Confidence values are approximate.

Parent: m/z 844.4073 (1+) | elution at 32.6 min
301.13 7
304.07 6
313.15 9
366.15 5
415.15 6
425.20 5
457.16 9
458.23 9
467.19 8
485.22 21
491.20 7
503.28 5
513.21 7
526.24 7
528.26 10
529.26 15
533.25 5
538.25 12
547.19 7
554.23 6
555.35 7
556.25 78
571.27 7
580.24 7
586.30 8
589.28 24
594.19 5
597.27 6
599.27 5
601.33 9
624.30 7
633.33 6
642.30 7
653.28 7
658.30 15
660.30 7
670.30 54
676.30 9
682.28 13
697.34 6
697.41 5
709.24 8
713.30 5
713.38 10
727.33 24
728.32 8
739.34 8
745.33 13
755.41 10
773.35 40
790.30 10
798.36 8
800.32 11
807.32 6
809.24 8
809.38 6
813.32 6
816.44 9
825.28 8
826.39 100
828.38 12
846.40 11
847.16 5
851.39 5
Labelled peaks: [(589.28, "y6"), (676.30, "y7"), (773.35, "y8"), (313.15, "b4"), (556.25, "b6"), (670.30, "b7"), (727.33, "b8"), (658.30, "y7-18"), (538.25, "b6-18"), (653.28, "b7-17"), (528.26, "a6"), (642.30, "a7"), (826.39, "prec-18"), (301.13, "int WN"), (485.22, "int PSGGW")]
Possible identities:
  APSGGWNGV [high]
Mods: none
Formula: C37H53N11O12
Monoisotopic mass: 843.3875 Da
Source protein: Myeloid-derived growth factor (MYDGF, Q969H8)
Residues: 3-11
Organism: Homo sapiens
Measured neutral mass: 843.400 Da
Residues whose order the peaks leave open: G5-W6

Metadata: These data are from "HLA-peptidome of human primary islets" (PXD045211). Sample: Homo sapiens. Sample conditions: material: pancreatic islets; clinical group: non-diabetic donor; treatment: none (untreated); extract: HLA class I-bound peptides (W6/32 immunoprecipitation). Keep in mind that nobody digested this sample with a protease before measuring it. MS instrument: timsTOF SCP.